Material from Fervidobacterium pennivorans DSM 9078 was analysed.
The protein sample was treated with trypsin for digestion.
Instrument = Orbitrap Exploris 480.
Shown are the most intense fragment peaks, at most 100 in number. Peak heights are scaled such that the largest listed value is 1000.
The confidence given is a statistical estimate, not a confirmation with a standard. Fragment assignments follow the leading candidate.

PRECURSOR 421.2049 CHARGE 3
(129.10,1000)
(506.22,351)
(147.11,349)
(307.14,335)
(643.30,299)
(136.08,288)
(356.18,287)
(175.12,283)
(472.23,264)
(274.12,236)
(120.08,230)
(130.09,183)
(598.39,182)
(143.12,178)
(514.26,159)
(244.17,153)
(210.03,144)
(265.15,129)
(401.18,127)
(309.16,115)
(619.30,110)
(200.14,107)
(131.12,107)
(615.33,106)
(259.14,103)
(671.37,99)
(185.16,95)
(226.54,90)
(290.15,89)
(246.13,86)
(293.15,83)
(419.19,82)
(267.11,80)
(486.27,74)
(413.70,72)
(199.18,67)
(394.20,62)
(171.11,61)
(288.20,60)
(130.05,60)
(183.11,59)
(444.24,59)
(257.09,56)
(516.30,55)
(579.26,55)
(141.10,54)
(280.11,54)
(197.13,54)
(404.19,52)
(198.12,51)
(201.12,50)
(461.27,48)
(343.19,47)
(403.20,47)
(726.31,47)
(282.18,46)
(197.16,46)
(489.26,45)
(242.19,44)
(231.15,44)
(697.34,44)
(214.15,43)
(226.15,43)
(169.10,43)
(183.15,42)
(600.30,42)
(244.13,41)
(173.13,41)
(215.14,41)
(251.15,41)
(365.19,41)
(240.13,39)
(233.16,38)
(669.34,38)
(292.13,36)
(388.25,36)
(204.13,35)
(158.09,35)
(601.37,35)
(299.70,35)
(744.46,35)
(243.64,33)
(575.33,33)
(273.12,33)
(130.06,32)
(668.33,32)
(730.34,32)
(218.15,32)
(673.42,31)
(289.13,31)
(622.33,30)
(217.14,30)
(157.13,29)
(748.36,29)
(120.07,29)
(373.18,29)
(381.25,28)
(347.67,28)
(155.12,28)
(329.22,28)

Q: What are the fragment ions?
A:
158.09	y1-NH3
175.12	y1
273.12	y2-NH3
290.15	y2
373.18	a3
401.18	b3
413.70	b7-NH3^2
419.19	y3
486.27	a4
506.22	y4
514.26	b4
619.30	y5
643.30	b5

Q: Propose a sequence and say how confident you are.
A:
* DREIEISEDR: 0.99

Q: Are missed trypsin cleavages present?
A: 1; cleavage was missed after R2.

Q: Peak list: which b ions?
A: b3, b4 and b5.